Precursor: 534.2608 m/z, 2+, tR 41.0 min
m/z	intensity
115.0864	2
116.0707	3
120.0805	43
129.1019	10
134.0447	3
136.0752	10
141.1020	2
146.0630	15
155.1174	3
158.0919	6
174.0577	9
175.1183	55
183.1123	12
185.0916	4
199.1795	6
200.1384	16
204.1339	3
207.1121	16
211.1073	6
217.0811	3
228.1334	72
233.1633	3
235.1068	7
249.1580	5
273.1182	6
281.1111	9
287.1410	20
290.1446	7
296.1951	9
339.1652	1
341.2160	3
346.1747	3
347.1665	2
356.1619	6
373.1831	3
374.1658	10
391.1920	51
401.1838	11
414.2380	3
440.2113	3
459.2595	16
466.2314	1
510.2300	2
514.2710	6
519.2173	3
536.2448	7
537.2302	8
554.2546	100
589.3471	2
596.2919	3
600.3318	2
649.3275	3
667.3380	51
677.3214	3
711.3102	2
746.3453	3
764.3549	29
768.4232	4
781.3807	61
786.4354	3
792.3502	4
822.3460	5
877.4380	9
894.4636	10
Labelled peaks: y4 554.2546 | internal IN 228.1334 | y6 781.3807 | y1 175.1183 | y3 391.1920 | y5 667.3380 | y6-NH3 764.3549 | b2 287.1410 | internal IN-CO 200.1384 | a1 146.0630 | b3 401.1838 | y7 894.4636 | y3-NH3 374.1658 | immonium Y 136.0752 | b1 174.0577 | y7-NH3 877.4380 | y4-NH3 537.2302 | y4-H2O 536.2448 | y2 290.1446 | y2-NH3 273.1182 | y1-NH3 158.0919 | b4 514.2710 | y3-H2O 373.1831 | internal INL 341.2160 | internal TD 217.0811 | y5-H2O 649.3275
Proposed peptide: [Acetyl]-MINLYTDR (0.99)
Modifications: acetylation on the N-terminus | Calculated monoisotopic mass: 1066.5117 Da | Matched intensity: 73% | Cleavages seen: 7 of 7 | Organism: Homo sapiens | Precursor neutral mass: 1066.507 Da | Residues whose order the peaks leave open: none

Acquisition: Sample: Homo sapiens. Acquired with HCD fragmentation.